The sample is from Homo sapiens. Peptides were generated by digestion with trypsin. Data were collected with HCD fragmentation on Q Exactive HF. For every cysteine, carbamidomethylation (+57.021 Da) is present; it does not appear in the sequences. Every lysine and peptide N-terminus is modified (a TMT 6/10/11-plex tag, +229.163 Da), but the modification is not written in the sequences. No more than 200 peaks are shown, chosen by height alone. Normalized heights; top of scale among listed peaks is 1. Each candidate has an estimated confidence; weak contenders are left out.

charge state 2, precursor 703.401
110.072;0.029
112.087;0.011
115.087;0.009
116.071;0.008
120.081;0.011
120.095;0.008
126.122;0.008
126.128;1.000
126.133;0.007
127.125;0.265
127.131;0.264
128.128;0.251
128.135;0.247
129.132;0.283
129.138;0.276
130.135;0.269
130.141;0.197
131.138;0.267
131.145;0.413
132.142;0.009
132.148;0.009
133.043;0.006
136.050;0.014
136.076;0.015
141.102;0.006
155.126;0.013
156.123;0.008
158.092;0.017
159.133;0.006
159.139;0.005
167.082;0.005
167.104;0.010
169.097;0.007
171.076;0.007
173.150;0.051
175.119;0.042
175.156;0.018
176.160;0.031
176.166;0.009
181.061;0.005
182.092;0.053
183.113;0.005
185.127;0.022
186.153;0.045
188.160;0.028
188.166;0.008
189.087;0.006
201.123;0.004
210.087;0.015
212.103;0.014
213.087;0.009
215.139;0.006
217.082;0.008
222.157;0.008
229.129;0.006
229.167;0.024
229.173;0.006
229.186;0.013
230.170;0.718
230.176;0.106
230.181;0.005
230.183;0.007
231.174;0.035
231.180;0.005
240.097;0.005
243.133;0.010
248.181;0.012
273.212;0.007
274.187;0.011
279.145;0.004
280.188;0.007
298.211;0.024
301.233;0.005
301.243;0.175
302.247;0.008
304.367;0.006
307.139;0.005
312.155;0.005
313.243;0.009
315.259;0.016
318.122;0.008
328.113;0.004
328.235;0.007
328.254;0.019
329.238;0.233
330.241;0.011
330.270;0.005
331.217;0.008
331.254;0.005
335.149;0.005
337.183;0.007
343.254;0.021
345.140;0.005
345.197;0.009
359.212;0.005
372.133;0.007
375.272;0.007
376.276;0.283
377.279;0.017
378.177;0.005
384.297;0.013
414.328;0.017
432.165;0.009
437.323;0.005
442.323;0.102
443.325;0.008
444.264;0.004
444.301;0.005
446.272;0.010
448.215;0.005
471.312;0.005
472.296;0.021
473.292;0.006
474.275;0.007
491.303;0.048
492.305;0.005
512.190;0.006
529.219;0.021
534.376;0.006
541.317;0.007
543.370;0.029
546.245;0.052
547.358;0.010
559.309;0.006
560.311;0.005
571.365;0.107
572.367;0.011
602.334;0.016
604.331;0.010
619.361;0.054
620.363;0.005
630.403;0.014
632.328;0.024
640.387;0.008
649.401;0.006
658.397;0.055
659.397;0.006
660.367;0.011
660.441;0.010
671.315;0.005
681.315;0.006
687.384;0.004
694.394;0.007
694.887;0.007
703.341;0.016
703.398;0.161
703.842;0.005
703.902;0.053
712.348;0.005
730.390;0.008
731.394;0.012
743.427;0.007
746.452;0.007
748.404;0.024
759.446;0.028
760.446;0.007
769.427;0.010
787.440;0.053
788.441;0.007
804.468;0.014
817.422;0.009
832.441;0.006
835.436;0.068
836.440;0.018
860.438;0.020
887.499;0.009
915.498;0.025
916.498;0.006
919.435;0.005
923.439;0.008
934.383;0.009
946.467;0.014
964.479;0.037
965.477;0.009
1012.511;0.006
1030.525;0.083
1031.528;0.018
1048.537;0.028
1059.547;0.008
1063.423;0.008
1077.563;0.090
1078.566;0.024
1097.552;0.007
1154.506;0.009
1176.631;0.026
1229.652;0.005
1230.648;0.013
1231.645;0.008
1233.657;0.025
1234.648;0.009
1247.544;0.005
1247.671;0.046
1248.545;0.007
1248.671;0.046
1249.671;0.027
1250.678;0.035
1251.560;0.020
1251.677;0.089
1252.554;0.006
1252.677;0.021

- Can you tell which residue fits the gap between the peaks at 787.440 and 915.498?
  The residue mass of glutamine (Q) is 128.059, which matches the gap of 128.058.

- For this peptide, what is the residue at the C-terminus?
  K = lysine.

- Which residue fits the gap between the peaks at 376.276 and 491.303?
  The distance between the peaks is 115.027, which fits the residue mass of aspartate (D), 115.027.

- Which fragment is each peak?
  376.276 y1, 491.303 y2, 619.361 y3, 748.404 y4, 835.436 y5, 964.479 y6, 1077.563 y7, 329.238 b1, 442.323 b2, 571.365 b3, 658.397 b4, 787.440 b5, 915.498 b6, 1030.525 b7, 473.292 y2-H2O, 474.275 y2-NH3, 602.334 y3-NH3, 730.390 y4-H2O, 817.422 y5-H2O, 946.467 y6-H2O, 1059.547 y7-H2O, 640.387 b4-H2O, 769.427 b5-H2O, 1012.511 b7-H2O, 301.243 a1, 414.328 a2, 543.370 a3, 630.403 a4, 759.446 a5, 887.499 a6, 694.394 p-H2O^2+, 694.887 p-NH3^2+, 703.398 p^2+, 189.087 internal-ES-CO, 215.139 internal-LE-CO, 217.082 internal-ES, 243.133 internal-LE, 345.140 internal-SEQ, 230.170 intact tag, 126.122 tag reporter, 126.128 tag reporter, 126.133 tag reporter, 127.125 tag reporter, 127.131 tag reporter, 128.128 tag reporter, 128.135 tag reporter, 129.132 tag reporter, 129.138 tag reporter, 130.135 tag reporter, 130.141 tag reporter, 131.138 tag reporter, 131.145 tag reporter, 132.142 tag reporter 13C, 132.148 tag reporter 13C, 302.247 a1 13C, 330.241 b1 13C, 377.279 y1 13C, 443.325 b2 13C, 492.305 y2 13C, 572.367 b3 13C, 620.363 y3 13C, 659.397 b4 13C, 703.902 p^2+ 13C, 760.446 a5 13C, 788.441 b5 13C, 836.440 y5 13C, 916.498 b6 13C, 965.477 y6 13C, 1031.528 b7 13C, 1078.566 y7 13C

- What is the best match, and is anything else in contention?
  VLESEQDK
How sure: 99%
Another precursor seems to contribute: LECVEPNCR (2+), giving 175.119 y1, 335.149 y2, 472.296 b2, 546.245 y4, 632.328 b3, 731.394 b4, 860.438 b5, 934.383 y7, 1063.423 y8